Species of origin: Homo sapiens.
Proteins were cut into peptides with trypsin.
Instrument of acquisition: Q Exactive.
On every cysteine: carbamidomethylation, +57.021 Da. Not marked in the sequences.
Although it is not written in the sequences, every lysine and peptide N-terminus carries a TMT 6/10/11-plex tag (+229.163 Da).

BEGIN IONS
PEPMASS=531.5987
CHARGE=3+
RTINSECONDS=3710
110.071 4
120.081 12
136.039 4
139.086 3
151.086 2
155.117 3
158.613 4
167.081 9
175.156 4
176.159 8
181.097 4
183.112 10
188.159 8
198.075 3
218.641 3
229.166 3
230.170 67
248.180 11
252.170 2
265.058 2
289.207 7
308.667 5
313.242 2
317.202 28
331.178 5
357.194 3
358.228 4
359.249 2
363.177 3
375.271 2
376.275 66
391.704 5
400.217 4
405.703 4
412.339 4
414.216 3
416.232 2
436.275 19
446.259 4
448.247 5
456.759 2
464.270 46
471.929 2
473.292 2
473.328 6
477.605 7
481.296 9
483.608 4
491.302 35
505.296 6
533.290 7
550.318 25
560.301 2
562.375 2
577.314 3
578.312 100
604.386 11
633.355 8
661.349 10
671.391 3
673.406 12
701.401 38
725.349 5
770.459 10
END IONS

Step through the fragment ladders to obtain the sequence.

Precursor: m/z 531.5987; charge: 3+; neutral mass: 1591.774 Da.

From the C-terminus, the y series, with water plus one proton (19.018) as its origin:
y1 376.275: +357.257 = K(+229.16)
y2 491.302: +115.027 = D
y3 604.386: +113.084 = L/I
From the final y ion to the whole peptide (MH+): 988.40 = an unresolved gap

b series, reading in from the N-terminus, initial value a proton (1.007):
b1 317.202: +316.195 = S with the terminal +229.16
b2 464.270: +147.068 = F
b3 578.312: +114.042 = N
b4 725.349: +147.037 = M(+15.99)

Joining the ladders at b 725.349 and y 604.386: 264.05 = an unresolved gap

Putting the steps together: SFNM(ox)[264.05]LDK. This is not a full sequence. Mass does not tell L from I, so L stands for either.

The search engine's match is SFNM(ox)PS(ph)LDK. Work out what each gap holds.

PS(ph) accounts for the 264.05 gap (calc. 264.051).
The whole peptide comes to 1591.772 Da, against 1591.774 measured.

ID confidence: 0.99
Labelled peaks: 120.081 (immonium F), 230.170 (intact tag), 265.058 (int PS(ph)), 289.207 (a1), 317.202 (b1), 359.249 (y1-NH3), 376.275 (y1), 436.275 (a2), 446.259 (b2-H2O), 464.270 (b2), 473.292 (y2-H2O), 491.302 (y2), 550.318 (a3), 560.301 (b3-H2O), 578.312 (b3), 604.386 (y3), 661.349 (b4-CH4SO), 673.406 (y4-H3PO4), 725.349 (b4), 770.459 (y5-H3PO4)